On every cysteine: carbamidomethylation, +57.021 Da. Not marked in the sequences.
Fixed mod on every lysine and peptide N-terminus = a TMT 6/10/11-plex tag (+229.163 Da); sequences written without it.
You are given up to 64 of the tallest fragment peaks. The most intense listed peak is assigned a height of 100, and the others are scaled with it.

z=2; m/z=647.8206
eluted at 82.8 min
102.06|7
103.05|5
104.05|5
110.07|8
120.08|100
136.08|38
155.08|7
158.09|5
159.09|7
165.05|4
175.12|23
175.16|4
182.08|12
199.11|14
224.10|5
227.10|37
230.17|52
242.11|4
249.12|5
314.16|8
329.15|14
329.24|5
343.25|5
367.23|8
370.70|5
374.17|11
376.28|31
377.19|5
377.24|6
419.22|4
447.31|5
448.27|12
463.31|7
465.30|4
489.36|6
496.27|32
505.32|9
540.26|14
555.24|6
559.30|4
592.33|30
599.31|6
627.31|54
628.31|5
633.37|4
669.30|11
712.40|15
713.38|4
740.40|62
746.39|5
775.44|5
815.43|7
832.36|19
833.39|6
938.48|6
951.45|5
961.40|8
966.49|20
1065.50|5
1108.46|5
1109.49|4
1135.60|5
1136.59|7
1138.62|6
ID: HEMLPEFY (near certain)
Formula: C58[13C]4H88N11[15N]O16S; Calculated mass: 1293.6266 Da; Explained intensity: 60%; Bonds covered: 7 of 7; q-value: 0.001; Protein: Cullin-associated NEDD8-dissociated protein 1 (Cand1, Q6ZQ38)
Labelled peaks:
- immonium E, 102.06
- immonium M, 104.05
- immonium H, 110.07
- immonium F, 120.08
- immonium Y, 136.08
- y1, 182.08
- int. PE-CO, 199.11
- int. PE, 227.10
- whole tag, 230.17
- y2, 329.15
- b1, 367.23
- b4++, 370.70
- int. PEF, 374.17
- b5++, 419.22
- b2, 496.27
- y4, 555.24
- a3, 599.31
- b3, 627.31
- a4, 712.40
- b4, 740.40
- b6, 966.49

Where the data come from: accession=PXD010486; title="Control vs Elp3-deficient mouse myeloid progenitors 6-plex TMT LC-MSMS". This sample is of Mus musculus origin. The study asks how loss of the tRNA-modifying Elongator subunit Elp3 changes the proteome of mouse bone marrow myeloid progenitors. Three pooled control (Elp3fl/fl) and three Elp3-deficient (Elp3fl/fl vav-iCre) samples were labelled with TMT 6-plex, combined and analysed together. Conditions of this sample: material: bone marrow myeloid progenitor cells (Lineage- Sca1- Kit+); genotypes mixed: control (Elp3 floxed) and Elp3-deficient (Elp3 floxed vav-iCre), 3 each. The peptides result from digestion with trypsin. Analysis was carried out on Q Exactive.